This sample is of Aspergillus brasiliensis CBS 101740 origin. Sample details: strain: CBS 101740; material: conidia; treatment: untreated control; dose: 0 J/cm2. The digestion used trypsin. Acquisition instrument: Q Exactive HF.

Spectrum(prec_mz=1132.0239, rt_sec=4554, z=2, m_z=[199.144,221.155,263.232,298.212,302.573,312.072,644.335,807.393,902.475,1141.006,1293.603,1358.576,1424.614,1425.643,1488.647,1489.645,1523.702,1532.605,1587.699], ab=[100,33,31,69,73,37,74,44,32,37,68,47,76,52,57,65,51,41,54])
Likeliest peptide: DLYGNIVMSGGTTM(ox)YPGISDR
Confidence: 30%
Not ruled out: DLYGNIVM(ox)SGGTTMYPGISDR 25%
Too few site-determining ions to place the modification firmly.
Observed mass: 2262.033 Da
Peak identities for the leading candidate: 644.335: y6 | 807.393: y7 | 1293.603: y13-CH4SO | 1488.647: y14 | 1489.645: y14 isotope | 1587.699: y15